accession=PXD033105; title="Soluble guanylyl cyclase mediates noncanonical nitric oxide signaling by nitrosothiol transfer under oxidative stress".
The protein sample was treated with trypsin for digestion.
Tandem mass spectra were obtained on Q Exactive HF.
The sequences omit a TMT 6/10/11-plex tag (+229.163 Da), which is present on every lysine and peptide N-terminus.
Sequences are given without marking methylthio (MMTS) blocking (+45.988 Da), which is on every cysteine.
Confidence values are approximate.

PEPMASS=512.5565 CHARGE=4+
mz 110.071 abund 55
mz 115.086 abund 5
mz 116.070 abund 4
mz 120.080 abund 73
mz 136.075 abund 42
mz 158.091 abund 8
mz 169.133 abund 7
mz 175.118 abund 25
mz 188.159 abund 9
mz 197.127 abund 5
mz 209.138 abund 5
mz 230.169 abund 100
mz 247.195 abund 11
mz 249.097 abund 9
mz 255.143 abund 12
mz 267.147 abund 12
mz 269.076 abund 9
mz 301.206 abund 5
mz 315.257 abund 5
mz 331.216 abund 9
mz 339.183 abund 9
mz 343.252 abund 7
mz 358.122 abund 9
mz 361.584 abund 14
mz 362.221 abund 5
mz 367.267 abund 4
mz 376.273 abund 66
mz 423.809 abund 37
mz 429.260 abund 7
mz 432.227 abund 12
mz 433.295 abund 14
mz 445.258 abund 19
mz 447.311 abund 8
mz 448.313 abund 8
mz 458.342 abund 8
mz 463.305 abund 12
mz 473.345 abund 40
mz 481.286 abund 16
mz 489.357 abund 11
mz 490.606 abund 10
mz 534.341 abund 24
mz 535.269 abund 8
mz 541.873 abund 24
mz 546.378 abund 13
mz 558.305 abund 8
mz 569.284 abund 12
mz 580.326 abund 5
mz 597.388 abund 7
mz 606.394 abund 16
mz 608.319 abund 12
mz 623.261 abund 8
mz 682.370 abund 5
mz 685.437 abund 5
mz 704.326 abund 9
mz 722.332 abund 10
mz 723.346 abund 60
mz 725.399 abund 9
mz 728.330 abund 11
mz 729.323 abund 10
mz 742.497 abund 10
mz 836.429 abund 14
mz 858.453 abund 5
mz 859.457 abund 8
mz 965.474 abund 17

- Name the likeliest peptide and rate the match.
  TNYDIEHVIKK (firm)

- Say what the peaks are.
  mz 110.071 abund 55 imm. H
mz 115.086 abund 5 ?
mz 116.070 abund 4 ?
mz 120.080 abund 73 ?
mz 136.075 abund 42 imm. Y
mz 158.091 abund 8 ?
mz 169.133 abund 7 ?
mz 175.118 abund 25 ?
mz 188.159 abund 9 ?
mz 197.127 abund 5 ?
mz 209.138 abund 5 ?
mz 230.169 abund 100 whole tag
mz 247.195 abund 11 ?
mz 249.097 abund 9 ?
mz 255.143 abund 12 ?
mz 267.147 abund 12 ?
mz 269.076 abund 9 ?
mz 301.206 abund 5 ?
mz 315.257 abund 5 ?
mz 331.216 abund 9 b1
mz 339.183 abund 9 ?
mz 343.252 abund 7 ?
mz 358.122 abund 9 ?
mz 361.584 abund 14 y5+++
mz 362.221 abund 5 ?
mz 367.267 abund 4 y2++
mz 376.273 abund 66 y1
mz 423.809 abund 37 y3++
mz 429.260 abund 7 ?
mz 432.227 abund 12 ?
mz 433.295 abund 14 ?
mz 445.258 abund 19 b2
mz 447.311 abund 8 ?
mz 448.313 abund 8 ?
mz 458.342 abund 8 ?
mz 463.305 abund 12 ?
mz 473.345 abund 40 y4++
mz 481.286 abund 16 ?
mz 489.357 abund 11 ?
mz 490.606 abund 10 ?
mz 534.341 abund 24 ?
mz 535.269 abund 8 ?
mz 541.873 abund 24 y5++
mz 546.378 abund 13 ?
mz 558.305 abund 8 ?
mz 569.284 abund 12 ?
mz 580.326 abund 5 a3
mz 597.388 abund 7 y6-H2O++
mz 606.394 abund 16 y6++
mz 608.319 abund 12 b3
mz 623.261 abund 8 ?
mz 682.370 abund 5 ?
mz 685.437 abund 5 ?
mz 704.326 abund 9 ?
mz 722.332 abund 10 ?
mz 723.346 abund 60 b4
mz 725.399 abund 9 ?
mz 728.330 abund 11 ?
mz 729.323 abund 10 ?
mz 742.497 abund 10 ?
mz 836.429 abund 14 b5
mz 858.453 abund 5 ?
mz 859.457 abund 8 ?
mz 965.474 abund 17 b6